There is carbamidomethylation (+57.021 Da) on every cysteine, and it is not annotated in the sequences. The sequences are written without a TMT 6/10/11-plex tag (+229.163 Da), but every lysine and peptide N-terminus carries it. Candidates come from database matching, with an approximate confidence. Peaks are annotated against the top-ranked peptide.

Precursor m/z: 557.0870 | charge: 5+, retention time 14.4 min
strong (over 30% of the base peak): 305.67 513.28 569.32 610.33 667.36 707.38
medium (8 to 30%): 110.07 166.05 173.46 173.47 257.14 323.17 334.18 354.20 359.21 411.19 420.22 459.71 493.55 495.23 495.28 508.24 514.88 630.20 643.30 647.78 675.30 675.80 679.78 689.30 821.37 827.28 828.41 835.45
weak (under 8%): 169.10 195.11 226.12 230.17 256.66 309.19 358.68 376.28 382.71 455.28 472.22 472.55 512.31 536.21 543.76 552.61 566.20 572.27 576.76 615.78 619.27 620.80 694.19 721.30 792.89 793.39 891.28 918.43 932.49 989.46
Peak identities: y5++ at 257.14, y6++ +P at 305.67, y7+ +P at 707.38, y7++ at 354.20, b1+ +E at 359.21, b3+ +PG at 513.28, b5+ +PG at 667.36, b7+ +PA at 835.45, b13++ at 792.89, b14++ +A at 828.41, b14+++ at 552.61, b3-H2O+ at 495.28, internal-PA at 169.10, internal-PP at 195.11, internal-PQ at 226.12, internal-PPQ at 323.17, internal-PPPQ at 420.22, imm. H at 110.07, tag ion at 230.17, b13++ iso1 at 793.39
ID: EPGPGPAPSQYHHAPPPQPPPGPSR
Reliability: probable, 90%
Close rivals: none in contention
Chemical formula: C123[13C]4H186N35[15N]O35
Mass error: +0.0 ppm
Intensity explained: 47%
Bond coverage: 9 of 24
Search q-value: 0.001
Protein: Putative calcium ion binding protein (CTHT_0009800, G0S0F1)
Location: 23-47
Protein's organism: Chaetomium thermophilum
Measured neutral mass: 2780.399 Da
Order taken from the database: P2-G3, P4-G5, P6-A7, P8-H13, P15-Q18, P21-R25

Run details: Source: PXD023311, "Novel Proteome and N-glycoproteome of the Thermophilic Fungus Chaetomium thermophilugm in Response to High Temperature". Taxonomy: Thermochaetoides thermophila. Experimental condition: strain: CGMCC 3.17990; material: mycelium; medium: CCM medium; time: 3 days growth; temperature: 30, 50 and 55 °C mixed in one TMT set; fraction: 2. The digest was prepared with trypsin. The instrument was Q Exactive Plus, and the fragmentation method was HCD.